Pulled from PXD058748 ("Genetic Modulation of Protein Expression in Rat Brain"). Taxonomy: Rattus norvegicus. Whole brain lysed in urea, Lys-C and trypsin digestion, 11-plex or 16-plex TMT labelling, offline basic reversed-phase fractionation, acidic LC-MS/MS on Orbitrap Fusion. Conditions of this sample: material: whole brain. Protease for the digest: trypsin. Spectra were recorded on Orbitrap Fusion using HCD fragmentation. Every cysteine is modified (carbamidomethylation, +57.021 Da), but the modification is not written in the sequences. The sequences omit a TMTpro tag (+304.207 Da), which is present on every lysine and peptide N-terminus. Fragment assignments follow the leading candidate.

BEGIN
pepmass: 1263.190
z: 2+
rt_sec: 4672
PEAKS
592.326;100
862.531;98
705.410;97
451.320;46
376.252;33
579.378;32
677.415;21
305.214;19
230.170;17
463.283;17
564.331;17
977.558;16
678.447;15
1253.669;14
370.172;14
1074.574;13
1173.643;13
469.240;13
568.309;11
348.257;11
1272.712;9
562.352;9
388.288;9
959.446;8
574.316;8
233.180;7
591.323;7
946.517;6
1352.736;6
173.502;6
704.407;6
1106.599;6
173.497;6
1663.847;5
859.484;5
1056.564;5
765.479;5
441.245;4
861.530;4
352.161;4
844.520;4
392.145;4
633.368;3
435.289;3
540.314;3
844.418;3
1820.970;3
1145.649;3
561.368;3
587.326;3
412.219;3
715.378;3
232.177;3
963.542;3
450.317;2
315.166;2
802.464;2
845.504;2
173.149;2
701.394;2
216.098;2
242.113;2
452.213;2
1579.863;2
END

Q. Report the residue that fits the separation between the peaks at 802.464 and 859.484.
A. The separation is 57.020, consistent with glycine (G) at residue mass 57.021.

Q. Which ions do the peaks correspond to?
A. 451.32 -> y1 +K, 579.38 -> y2 +Q, 678.45 -> y3 +V, 765.48 -> y4 +S, 862.53 -> y5 +P, 977.56 -> y6 +D, 1106.60 -> y7 +E, 1253.67 -> y8 +F, 1352.74 -> y9 +V, 1579.86 -> y11 +QV, 1820.97 -> y14 +PGS, 376.25 -> b1 +A, 463.28 -> b2 +S, 592.33 -> b3 +E, 705.41 -> b4 +L, 802.46 -> b5 +P, 859.48 -> b6 +G, 946.52 -> b7 +S, 1074.57 -> b8 +Q, 1173.64 -> b9 +V, 1272.71 -> b10 +V, 1663.85 -> b13 +FED, 561.37 -> y2-18, 562.35 -> y2-17, 844.52 -> y5-18, 845.50 -> y5-17, 574.32 -> b3-18, 1056.56 -> b8-18, 348.26 -> a1, 435.29 -> a2, 564.33 -> a3, 677.42 -> a4, 1145.65 -> a9, 216.10 -> int. SQ, 242.11 -> int. PGS, 315.17 -> int. SQV, 370.17 -> int. PGSQ, 392.15 -> int. FED, 412.22 -> int. PSVQ, 469.24 -> int. PGSQV, 568.31 -> int. PGSQVV, 305.21 -> tag ion

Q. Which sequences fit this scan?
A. ASELPGSQVVFEDPSVQK
Match confidence: 99%
Competing matches: -

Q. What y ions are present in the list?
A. y1, y2, y3, y4, y5, y6, y7, y8, y9, y11 and y14.

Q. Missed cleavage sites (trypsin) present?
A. No.

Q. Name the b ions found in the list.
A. b1, b2, b3, b4, b5, b6, b7, b8, b9, b10 and b13.